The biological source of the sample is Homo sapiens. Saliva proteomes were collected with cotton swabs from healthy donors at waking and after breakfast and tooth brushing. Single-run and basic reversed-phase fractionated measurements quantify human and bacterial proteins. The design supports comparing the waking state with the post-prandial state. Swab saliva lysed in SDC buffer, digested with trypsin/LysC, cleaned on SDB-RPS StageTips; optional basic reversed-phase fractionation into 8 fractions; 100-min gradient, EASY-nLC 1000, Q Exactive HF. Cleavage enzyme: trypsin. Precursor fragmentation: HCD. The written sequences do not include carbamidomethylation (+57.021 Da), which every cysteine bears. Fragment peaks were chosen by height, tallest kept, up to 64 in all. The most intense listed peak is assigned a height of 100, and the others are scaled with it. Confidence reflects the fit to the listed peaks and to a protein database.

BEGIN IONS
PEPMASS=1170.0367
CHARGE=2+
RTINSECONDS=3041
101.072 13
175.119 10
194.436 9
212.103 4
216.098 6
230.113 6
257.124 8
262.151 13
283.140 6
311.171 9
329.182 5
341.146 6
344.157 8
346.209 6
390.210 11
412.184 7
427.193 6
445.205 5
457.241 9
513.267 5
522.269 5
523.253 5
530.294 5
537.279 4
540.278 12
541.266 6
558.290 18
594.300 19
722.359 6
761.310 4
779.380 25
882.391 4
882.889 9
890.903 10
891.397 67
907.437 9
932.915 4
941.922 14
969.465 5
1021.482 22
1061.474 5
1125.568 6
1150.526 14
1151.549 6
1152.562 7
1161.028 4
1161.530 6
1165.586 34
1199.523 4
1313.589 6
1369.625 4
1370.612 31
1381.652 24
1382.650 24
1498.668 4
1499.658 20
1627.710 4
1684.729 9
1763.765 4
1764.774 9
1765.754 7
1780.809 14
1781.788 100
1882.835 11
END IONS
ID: LSQQTPGQEGYQ(+0.98)NQGQGFQSR
Estimated confidence: 0.98
Competing matches: nothing close
Modifications: deamidation on Q12; Share of listed intensity explained: 75%; Cleavages seen: 18 of 20; From protein: Repetin (RPTN, Q6XPR3); Residues: 619-639; Species: Homo sapiens; Order not fixed by the main ion series: L1-Q3
Marked peaks:
ion	m/z
immonium Q	101.072
y1	175.119
internal QT-H2O	212.103
internal SQ	216.098
internal QT	230.113
internal QQ	257.124
y2	262.151
internal PGQ	283.140
b3-H2O	311.171
b3	329.182
internal SQQ	344.157
y3	390.210
internal PGQE	412.184
internal SQQT	445.205
b4	457.241
a5	530.294
y4	537.279
b5-H2O	540.278
b5-NH3	541.266
b5	558.290
y5	594.300
y6	722.359
y7	779.380
y16-H2O²⁺	882.391
y16-NH3²⁺	882.889
y16²⁺	891.397
y8	907.437
y17-H2O²⁺	932.915
y17²⁺	941.922
b9	969.465
y9	1021.482
y19-NH3²⁺	1061.474
y10	1150.526
precursor-H2O²⁺	1161.028
precursor-NH3²⁺	1161.530
y11	1313.589
y12	1370.612
y13	1499.658
y14	1627.710
y15	1684.729
y16-H2O	1763.765
y16-NH3	1764.774
y16	1781.788
y17	1882.835